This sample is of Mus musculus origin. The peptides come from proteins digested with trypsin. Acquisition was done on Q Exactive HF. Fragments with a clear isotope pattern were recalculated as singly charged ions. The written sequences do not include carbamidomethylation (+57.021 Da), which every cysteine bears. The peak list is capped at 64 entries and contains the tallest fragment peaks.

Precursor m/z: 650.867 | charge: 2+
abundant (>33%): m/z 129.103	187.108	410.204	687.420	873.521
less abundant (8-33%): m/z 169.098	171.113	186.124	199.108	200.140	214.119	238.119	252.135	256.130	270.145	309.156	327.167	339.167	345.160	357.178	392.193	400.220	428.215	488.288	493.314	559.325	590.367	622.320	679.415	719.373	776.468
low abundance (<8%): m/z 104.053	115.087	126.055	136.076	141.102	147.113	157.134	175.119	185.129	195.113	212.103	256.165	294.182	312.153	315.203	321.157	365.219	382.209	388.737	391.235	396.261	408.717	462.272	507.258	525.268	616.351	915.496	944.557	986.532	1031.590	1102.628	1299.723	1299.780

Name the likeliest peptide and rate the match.
TPASAPPPPVAKPA - 98%

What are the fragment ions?
187.108: y2+, 315.203: y3+, 679.415: y7+, 776.468: y8+, 388.737: y8++, 873.521: y9+, 944.557: y10+, 1031.590: y11+, 1102.628: y12+, 199.108: b2+, 270.145: b3+, 357.178: b4+, 428.215: b5+, 525.268: b6+, 622.320: b7+, 719.373: b8+, 915.496: b10+, 986.532: b11+, 169.098: y2-H2O+, 252.135: b3-H2O+, 339.167: b4-H2O+, 410.204: b5-H2O+, 507.258: b6-H2O+, 171.113: a2+, 400.220: a5+, 195.113: int(PP), 200.140: int(AK), 238.119: int(PAS-H2O), 256.130: int(PAS), 294.182: int(PPV), 327.167: int(PASA), 365.219: int(PPVA), 391.235: int(PPPV), 396.261: int(PVAK), 462.272: int(PPPVA), 488.288: int(PPPPV), 493.314: int(PPVAK), 559.325: int(PPPPVA), 590.367: int(PPPVAK)

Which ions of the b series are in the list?
b2, b3, b4, b5, b6, b7, b8, b10 and b11.

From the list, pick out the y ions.
y2, y3, y7, y8, y9, y10, y11 and y12.

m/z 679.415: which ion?
m/z 679.415 is identified as y7+, representing the last 7 residues (PPVAKPA), charge 1+.

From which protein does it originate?
DEAH (Asp-Glu-Ala-His) box polypeptide 37 (Dhx37, Q6NZL1), residues 217 to 230.